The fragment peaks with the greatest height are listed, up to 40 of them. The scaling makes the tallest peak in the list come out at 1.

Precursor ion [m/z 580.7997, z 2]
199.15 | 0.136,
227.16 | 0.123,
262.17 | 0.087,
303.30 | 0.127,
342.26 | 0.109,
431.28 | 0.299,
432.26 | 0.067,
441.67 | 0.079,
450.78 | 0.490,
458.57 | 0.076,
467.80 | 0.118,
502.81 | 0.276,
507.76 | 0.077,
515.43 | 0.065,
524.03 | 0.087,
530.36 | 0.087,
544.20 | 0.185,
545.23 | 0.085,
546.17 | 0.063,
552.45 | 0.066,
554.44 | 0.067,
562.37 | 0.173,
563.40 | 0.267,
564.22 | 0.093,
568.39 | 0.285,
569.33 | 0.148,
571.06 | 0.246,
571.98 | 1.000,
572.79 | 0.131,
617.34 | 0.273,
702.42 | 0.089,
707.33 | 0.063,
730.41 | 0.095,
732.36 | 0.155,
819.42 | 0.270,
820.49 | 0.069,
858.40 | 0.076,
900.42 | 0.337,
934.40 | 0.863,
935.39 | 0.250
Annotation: y(2) +QR at 303.30; y(3) +Q at 431.28; y(4) +V at 530.36; y(5) +S at 617.34; y(6) +D at 732.36; y(7) +S at 819.42; y(8) +D at 934.40; y(8)++ at 467.80; b(2) +LL at 227.16; b(3) +D at 342.26; b(5) +SD at 544.20; b(7) +SV at 730.41; b(8) +Q at 858.40; y(9)-H2O++ at 515.43; a(2) at 199.15; a(7) at 702.42; p-H2O++ at 571.98; y(3) M+1 at 432.26; b(5) M+1 at 545.23; y(7) M+1 at 820.49; y(8) M+1 at 935.39
Candidate: LLDSDSVQQR [high]
Precursor mass error: +1.3 ppm
Share of listed intensity explained: 59%
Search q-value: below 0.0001
Residues whose order the peaks leave open: Q9-R10

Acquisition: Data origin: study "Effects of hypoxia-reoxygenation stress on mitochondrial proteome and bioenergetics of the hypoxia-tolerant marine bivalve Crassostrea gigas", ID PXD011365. The sample originates from Magallana gigas. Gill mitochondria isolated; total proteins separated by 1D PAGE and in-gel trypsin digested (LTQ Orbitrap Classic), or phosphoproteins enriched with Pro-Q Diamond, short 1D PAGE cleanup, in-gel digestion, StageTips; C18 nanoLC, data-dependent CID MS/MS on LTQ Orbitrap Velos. Sample conditions: material: gill mitochondria; extract: phosphoprotein-enriched mitochondrial proteins. The protein sample was treated with trypsin for digestion. Expect fragment mass errors of up to 0.5 m/z.